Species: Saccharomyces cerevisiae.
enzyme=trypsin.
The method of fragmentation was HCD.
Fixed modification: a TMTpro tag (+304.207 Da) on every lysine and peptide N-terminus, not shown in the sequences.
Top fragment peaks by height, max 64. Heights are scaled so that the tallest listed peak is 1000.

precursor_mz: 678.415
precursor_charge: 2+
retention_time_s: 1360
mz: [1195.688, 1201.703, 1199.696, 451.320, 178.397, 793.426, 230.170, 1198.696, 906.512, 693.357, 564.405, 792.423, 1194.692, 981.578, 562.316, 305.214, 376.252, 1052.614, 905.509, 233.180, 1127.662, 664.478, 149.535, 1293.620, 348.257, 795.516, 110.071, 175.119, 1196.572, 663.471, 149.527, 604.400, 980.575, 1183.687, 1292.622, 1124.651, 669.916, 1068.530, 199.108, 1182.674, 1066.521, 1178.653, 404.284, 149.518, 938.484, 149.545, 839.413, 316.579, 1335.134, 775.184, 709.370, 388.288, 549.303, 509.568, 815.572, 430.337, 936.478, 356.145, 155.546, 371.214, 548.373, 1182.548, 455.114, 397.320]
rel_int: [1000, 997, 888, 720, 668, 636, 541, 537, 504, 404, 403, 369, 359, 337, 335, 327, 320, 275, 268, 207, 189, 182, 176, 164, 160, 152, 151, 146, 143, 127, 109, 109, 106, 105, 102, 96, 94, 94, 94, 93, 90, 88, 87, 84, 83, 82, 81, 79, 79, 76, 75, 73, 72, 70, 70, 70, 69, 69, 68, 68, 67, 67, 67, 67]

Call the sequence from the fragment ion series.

The neutral mass of the precursor (m/z 678.415, 2+) is 1354.815 Da.

We read the y series from the C-terminus, starting from water plus a proton (19.018):
y1 451.320: +432.302 = K(+304.21)
y2 564.405: +113.085 = L/I
y3 663.471: +99.066 = V
y(n) 980.575: +317.104 = a mass that would fit M + W
Taking the last y ion from MH+ leaves 375.25 = A with the terminal +304.21

Stepping through the b ions from the N-terminus, beginning from a proton (1.007):
b1 376.252: +375.245 = A with the terminal +304.21
b(n) 562.316: +186.064 = a mass that would fit W, or A + D, or E + G
b(n) 693.357: +131.041 = M
b(n) 792.423: +99.066 = V
b(n) 905.509: +113.086 = L/I
From the last b ion to the whole peptide (MH+ - H2O): 432.30 = K(+304.21)

Together the steps give A[gap 186.064]MVLK, with each open stretch written as its mass. I and L are not distinguished.

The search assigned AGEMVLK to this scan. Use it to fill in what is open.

GE accounts for the 186.064 gap (calc. 186.064).
The peptide's calculated mass is 1354.814 Da.

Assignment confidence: good
Identified fragments:
451.32 → y(1) +K
564.41 → y(2) +L
663.47 → y(3) +V
980.58 → y(6) +GEM
376.25 → b(1) +A
562.32 → b(3) +GE
693.36 → b(4) +M
792.42 → b(5) +V
905.51 → b(6) +L
348.26 → a(1)
305.21 → whole tag